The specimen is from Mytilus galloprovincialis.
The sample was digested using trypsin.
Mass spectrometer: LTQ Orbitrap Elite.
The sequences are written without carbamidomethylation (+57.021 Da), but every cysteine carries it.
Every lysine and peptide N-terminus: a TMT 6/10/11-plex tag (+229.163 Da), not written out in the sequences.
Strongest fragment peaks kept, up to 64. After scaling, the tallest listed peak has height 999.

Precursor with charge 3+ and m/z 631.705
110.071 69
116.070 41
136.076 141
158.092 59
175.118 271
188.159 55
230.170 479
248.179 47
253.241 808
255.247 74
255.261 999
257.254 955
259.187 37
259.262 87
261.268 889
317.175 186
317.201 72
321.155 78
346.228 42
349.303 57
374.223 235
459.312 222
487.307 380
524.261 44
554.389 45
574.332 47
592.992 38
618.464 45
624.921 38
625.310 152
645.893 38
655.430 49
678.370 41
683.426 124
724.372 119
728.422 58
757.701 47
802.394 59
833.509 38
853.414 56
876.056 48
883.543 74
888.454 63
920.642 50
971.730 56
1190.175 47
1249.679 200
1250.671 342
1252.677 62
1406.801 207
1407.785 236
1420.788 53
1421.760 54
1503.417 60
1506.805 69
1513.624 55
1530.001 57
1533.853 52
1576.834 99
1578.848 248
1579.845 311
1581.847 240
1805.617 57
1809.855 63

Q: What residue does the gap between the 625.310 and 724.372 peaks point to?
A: Peak-to-peak difference 99.062; matches valine (V), residue mass 99.068.

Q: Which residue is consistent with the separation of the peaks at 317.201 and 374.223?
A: A gap of 57.022 fits glycine (G), residue mass 57.021.

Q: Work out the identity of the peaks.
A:
m/z 175.118: y1 +R
m/z 524.261: y3 +WY
m/z 625.310: y4 +T
m/z 724.372: y5 +V
m/z 853.414: y6 +E
m/z 1406.801: y9 +PVK
m/z 317.201: b1 +S
m/z 374.223: b2 +G
m/z 487.307: b3 +I
m/z 683.426: b5 +PV
m/z 158.092: y1-NH3
m/z 321.155: y2-NH3
m/z 346.228: a2
m/z 459.312: a3
m/z 655.430: a5
m/z 554.389: int PVK
m/z 883.543: int PVKEVT
m/z 136.076: immonium Y
m/z 230.170: cleaved tag

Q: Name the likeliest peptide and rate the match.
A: SGIPVKEVTWYR
Confidence: firm, 99%
Alternative assignments: n/a

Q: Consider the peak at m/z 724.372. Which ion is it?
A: At m/z 724.372 the ion is y5, which denotes the last 5 residues (VTWYR), charge 1+.

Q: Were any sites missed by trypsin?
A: No cut occurred after K6, so the count is 1.

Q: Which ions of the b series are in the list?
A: b1, b2, b3 and b5.